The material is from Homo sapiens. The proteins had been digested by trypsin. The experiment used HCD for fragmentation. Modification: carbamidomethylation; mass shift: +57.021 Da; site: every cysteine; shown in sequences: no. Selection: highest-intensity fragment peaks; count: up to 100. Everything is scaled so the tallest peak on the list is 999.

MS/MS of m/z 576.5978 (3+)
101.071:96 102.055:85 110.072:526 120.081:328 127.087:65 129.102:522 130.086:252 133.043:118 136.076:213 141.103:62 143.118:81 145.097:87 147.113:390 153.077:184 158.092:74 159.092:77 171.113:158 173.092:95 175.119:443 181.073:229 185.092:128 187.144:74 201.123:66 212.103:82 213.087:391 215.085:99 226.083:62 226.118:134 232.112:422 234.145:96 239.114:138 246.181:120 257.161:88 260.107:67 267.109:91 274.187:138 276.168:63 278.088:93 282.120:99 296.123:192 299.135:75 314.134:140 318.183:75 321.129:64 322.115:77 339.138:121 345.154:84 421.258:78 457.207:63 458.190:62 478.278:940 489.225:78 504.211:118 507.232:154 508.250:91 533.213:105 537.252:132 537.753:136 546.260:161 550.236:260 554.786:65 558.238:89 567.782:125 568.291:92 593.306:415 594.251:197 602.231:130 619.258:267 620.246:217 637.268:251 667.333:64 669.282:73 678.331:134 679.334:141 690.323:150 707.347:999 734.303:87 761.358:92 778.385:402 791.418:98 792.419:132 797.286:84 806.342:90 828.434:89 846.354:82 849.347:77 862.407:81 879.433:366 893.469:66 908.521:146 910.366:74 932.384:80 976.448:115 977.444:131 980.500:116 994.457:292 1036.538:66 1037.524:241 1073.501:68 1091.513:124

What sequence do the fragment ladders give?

Given a precursor m/z of 576.5978 and a charge of 3+, the neutral mass equals 1726.772 Da.

Series: y; read from: C-terminus; start: water plus a proton (19.018):
y1 175.119: +156.101 = R
y2 274.187: +99.068 = V
y3 421.258: +147.071 = F
y4 478.278: +57.020 = G
y5 593.306: +115.028 = D
y6 707.347: +114.041 = N
y7 778.385: +71.038 = A
y8 879.433: +101.048 = T
y9 994.457: +115.024 = D
y10 1091.513: +97.056 = P
Intact peptide (MH+) less the final y ion: 636.27 = an open gap

b ions in order from the N-terminus, measured from a proton (1.007):
b1 181.073: +180.066 = H with the terminal +43.01
b2 282.120: +101.047 = T
b3 339.138: +57.018 = G
b5 550.236: +211.098 = a gap that may be N + P (this step gives no order)
b6 637.268: +87.032 = S
b8 849.347: +212.079 = a gap that may be D + P (this step gives no order)

The steps fix (carb)-HTG<gap 211.098>SPDTANDGFVR, where a mass stands for residues that they leave open.

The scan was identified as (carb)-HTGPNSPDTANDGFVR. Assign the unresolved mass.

The gap of 211.098 is PN, calculated 211.096.
The peptide's calculated mass is 1726.766 Da.

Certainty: firm
Assigned peaks:
immonium H	110.072
immonium F	120.081
int(TA-CO)	145.097
a1	153.077
y1-NH3	158.092
int(TA)	173.092
y1	175.119
b1	181.073
int(SP)	185.092
int(PN)	212.103
int(PD)	213.087
y2-NH3	257.161
b5-NH3²⁺	267.109
y2	274.187
b2	282.120
int(PDT-H2O)	296.123
int(PNS)	299.135
int(PDT)	314.134
b3-H2O	321.129
b3	339.138
y3	421.258
y4	478.278
y9-NH3²⁺	489.225
b5-NH3	533.213
y10-H2O²⁺	537.252
y10-H2O²⁺ isotope	537.753
y10²⁺	546.260
b5	550.236
y5	593.306
b6-H2O	619.258
b6-NH3	620.246
b6	637.268
y6-NH3	690.323
y6	707.347
y7-NH3	761.358
y7	778.385
b8	849.347
y8-NH3	862.407
y8	879.433
b9-H2O	932.384
y9-H2O	976.448
y9-H2O isotope	977.444
y9	994.457
y10-H2O	1073.501
y10	1091.513